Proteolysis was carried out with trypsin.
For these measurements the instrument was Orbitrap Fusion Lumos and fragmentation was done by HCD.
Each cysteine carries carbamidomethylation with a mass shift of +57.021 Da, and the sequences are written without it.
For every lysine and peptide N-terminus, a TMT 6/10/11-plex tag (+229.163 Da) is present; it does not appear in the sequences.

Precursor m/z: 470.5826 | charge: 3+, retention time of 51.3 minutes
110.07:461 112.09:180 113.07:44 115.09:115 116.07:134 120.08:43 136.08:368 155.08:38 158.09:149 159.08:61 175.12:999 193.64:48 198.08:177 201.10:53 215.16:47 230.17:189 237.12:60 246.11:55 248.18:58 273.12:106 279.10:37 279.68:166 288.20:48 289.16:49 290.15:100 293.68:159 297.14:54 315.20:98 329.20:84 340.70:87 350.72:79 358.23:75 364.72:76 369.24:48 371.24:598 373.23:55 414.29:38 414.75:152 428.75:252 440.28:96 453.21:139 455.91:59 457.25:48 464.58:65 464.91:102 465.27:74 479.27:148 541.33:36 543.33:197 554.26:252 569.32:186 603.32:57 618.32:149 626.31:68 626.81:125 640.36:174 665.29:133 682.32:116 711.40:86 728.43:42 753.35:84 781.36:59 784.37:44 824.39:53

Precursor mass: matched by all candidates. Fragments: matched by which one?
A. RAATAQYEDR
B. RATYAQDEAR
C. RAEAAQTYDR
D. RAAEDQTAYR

Best fit: C
The counts of b and y ions that match are 8 for A, 4 for B, 15 for C and 5 for D.

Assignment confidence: confident, 99%
Annotated peaks: 175.12 (y1), 290.15 (y2), 453.21 (y3), 554.26 (y4), 682.32 (y5), 753.35 (y6), 824.39 (y7), 193.64 (b1^2+), 293.68 (b3^2+), 329.20 (b4^2+), 728.43 (b5), 364.72 (b5^2+), 428.75 (b6^2+), 479.27 (b7^2+), 618.32 (b9^2+), 158.09 (y1-NH3), 273.12 (y2-NH3), 665.29 (y5-NH3), 440.28 (b2-NH3), 569.32 (b3-NH3), 640.36 (b4-NH3), 711.40 (b5-NH3), 464.58 (precursor-H2O^3+), 464.91 (precursor-NH3^3+), 279.10 (internal YD), 112.09 (immonium R-NH3), 136.08 (immonium Y), 230.17 (intact tag)